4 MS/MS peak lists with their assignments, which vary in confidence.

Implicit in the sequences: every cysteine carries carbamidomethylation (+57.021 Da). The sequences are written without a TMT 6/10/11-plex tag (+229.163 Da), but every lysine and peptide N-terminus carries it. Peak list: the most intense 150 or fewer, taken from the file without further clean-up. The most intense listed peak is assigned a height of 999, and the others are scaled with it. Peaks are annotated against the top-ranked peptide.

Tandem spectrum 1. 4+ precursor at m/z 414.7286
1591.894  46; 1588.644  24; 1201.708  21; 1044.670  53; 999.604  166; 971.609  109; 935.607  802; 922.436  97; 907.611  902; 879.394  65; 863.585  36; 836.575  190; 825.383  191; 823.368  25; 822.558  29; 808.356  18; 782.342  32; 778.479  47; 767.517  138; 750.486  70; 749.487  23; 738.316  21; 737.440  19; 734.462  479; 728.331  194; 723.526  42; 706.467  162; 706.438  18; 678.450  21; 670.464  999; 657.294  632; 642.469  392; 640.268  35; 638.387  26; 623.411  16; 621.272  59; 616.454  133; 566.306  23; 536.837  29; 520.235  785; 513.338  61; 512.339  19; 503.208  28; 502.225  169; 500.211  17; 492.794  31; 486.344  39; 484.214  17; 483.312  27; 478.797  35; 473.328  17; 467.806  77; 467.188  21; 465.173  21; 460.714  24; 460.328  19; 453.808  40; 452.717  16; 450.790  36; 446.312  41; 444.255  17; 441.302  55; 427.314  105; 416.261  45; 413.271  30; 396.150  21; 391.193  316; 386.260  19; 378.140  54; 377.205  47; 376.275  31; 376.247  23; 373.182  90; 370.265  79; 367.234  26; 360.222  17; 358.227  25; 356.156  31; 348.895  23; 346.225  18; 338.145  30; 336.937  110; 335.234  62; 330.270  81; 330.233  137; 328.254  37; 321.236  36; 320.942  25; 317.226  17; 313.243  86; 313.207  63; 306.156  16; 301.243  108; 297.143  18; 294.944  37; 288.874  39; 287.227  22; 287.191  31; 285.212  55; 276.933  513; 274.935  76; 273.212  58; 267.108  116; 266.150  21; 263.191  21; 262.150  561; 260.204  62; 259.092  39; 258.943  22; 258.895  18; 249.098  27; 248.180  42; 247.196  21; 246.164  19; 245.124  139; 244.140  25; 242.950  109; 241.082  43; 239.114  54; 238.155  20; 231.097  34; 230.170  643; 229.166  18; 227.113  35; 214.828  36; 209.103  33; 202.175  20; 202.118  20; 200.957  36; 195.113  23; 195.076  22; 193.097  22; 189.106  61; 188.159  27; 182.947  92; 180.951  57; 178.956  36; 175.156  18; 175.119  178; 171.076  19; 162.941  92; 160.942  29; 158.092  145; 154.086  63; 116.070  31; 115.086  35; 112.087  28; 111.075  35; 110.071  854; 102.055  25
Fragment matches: -
Hits: no peptide assigned

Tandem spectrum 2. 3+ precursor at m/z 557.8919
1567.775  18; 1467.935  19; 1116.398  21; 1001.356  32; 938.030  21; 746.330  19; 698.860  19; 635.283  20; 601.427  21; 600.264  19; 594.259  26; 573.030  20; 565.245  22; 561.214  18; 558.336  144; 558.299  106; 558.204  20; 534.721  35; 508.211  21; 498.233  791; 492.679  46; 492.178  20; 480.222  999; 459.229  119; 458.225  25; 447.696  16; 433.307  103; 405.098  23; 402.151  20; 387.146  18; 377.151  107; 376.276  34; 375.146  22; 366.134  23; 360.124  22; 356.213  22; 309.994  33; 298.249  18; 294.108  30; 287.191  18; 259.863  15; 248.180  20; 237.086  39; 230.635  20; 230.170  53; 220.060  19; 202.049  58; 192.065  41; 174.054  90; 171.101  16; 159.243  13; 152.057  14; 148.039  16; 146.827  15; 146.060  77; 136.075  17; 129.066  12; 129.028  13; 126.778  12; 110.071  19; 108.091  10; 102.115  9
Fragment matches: -
Hits: no confident match

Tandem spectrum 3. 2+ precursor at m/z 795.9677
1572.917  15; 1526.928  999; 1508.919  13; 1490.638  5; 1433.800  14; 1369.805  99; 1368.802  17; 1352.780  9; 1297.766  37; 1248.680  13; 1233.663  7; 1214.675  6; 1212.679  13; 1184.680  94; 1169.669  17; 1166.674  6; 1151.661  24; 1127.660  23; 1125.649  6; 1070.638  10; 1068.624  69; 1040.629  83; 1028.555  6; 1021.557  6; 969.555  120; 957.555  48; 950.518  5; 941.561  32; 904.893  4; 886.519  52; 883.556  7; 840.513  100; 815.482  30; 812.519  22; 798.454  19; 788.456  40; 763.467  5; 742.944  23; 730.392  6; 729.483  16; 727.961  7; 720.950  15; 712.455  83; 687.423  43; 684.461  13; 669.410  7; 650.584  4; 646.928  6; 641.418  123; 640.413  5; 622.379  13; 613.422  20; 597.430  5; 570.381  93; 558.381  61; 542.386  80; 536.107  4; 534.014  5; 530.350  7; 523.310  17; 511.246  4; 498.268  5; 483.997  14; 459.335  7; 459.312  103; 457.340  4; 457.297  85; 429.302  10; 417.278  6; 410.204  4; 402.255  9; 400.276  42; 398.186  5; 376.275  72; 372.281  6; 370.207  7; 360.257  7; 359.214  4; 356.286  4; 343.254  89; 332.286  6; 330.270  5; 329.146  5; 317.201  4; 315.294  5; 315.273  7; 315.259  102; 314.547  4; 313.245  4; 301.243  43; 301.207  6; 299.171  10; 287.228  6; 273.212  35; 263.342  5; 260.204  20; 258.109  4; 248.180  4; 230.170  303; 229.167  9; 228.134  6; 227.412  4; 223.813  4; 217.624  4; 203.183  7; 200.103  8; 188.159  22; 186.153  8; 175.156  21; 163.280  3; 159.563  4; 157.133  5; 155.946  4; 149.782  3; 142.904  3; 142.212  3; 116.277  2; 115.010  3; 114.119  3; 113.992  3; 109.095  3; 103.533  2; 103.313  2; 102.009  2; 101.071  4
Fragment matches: -
Hits: unassigned

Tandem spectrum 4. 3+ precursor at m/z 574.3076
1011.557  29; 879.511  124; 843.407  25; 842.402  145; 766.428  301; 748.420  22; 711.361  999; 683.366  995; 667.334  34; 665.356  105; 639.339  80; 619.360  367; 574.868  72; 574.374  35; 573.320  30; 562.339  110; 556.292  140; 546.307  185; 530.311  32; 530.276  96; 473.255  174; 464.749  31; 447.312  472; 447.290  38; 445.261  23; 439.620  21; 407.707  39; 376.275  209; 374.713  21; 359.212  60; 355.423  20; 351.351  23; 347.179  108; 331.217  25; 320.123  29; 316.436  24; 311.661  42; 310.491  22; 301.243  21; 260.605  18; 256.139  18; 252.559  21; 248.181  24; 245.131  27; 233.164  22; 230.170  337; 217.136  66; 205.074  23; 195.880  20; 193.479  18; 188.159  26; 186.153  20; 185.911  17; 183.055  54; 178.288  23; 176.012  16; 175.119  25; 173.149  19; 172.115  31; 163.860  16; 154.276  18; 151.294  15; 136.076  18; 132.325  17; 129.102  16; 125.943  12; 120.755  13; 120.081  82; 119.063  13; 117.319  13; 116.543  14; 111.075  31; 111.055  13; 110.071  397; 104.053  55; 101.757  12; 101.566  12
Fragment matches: -
Hits: no peptide assigned

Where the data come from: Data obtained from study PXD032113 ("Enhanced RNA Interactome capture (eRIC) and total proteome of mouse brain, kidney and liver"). The sample was sourced from Mus musculus. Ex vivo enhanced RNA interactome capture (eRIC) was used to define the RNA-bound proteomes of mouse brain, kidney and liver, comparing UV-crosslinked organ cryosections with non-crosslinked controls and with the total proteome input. The sample was digested using trypsin. The mass spectrometer used for acquisition was Orbitrap Fusion Lumos.